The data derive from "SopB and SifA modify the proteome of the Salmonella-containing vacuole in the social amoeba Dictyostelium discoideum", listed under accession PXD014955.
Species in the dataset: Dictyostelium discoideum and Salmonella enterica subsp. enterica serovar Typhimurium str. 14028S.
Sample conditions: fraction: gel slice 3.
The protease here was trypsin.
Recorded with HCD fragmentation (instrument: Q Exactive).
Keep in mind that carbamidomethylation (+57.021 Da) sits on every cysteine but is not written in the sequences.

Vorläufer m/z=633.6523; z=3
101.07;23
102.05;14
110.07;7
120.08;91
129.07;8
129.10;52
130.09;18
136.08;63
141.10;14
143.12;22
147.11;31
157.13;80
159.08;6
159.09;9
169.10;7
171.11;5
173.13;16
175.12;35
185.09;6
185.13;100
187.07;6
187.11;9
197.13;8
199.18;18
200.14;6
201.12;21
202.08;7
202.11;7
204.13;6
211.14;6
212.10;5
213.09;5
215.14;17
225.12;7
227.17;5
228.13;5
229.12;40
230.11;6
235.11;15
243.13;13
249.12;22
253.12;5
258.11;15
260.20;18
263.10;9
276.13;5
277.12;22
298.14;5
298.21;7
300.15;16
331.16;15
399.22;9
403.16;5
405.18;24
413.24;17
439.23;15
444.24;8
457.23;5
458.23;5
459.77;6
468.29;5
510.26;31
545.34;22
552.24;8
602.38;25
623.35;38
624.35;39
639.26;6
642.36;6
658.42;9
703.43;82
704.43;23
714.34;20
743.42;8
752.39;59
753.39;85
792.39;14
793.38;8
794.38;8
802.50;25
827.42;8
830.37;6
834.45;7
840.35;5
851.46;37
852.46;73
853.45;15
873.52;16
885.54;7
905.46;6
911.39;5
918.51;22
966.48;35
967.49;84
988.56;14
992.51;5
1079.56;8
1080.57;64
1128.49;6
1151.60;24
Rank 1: FEQFSSNADAVTTQILK (prob. 99%)
Elemental formula: C84H131N21O29
Mass error: -3.7 ppm
Explained intensity: 24%
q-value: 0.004
From protein: ATP synthase subunit alpha, mitochondrial (atp1, Q9XPJ9)
Measured neutral mass: 1897.935 Da
Residues whose order the peaks leave open: F1-E2, S5-N7, D9-A10, T13-I15
Peak assignments: 101.07: immonium Q; 102.05: immonium E; 120.08: immonium F; 129.10: y1-H2O; 130.09: y1-NH3; 147.11: y1; 249.12: a2; 260.20: y2; 277.12: b2; 405.18: b3; 552.24: b4; 602.38: y5; 703.43: y6; 802.50: y7; 840.35: b7; 911.39: b8; 988.56: y9